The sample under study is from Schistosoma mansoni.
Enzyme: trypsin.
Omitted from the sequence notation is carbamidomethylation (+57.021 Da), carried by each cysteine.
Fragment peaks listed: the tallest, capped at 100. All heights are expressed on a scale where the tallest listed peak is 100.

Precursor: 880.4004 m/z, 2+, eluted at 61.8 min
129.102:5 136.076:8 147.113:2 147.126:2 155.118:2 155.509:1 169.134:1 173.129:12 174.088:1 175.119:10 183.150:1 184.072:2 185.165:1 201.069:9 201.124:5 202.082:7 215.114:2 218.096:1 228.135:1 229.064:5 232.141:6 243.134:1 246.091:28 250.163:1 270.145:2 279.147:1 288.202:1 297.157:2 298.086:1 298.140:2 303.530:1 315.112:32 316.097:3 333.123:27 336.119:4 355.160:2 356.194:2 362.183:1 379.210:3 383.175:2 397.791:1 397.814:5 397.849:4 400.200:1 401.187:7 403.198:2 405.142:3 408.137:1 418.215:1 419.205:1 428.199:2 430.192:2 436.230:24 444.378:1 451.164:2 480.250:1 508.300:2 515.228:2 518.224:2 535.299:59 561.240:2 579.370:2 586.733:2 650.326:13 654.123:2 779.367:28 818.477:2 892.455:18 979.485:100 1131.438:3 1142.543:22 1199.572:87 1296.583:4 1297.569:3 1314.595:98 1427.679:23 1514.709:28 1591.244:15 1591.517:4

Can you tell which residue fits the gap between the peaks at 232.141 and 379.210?
They sit 147.069 apart, and that matches phenylalanine (F) (residue mass 147.068).

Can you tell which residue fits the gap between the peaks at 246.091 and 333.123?
Gap: 87.032 | Match: serine (S) | Residue mass: 87.032

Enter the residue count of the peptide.
Residues: 16.

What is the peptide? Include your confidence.
MNSIDGYSIEDVGFGR
Confidence: almost certain, 99%

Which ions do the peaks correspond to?
979.485 y9 | 1314.595 y12 | 1199.572 y11 | 535.299 y5 | 315.112 b3-H2O | 779.367 y7 | 1514.709 y14 | 246.091 b2 | 333.123 b3 | 436.230 y4 | 1427.679 y13 | 1142.543 y10 | 892.455 y8 | 650.326 y6 | 173.129 int(SI-CO) | 175.119 y1 | 136.076 immonium Y | 202.082 int(NS) | 232.141 y2 | 201.124 int(SI) | 229.064 b2-NH3 | 1296.583 y12-H2O | 336.119 int(DGY) | 1297.569 y12-NH3 | 379.210 y3 | 316.097 b3-NH3 | 184.072 int(NS-H2O) | 215.114 y2-NH3 | 428.199 b4-H2O | 430.192 int(NSID) | 243.134 int(IE) | 362.183 y3-NH3 | 218.096 a2 | 419.205 y4-NH3 | 174.088 int(NS-CO)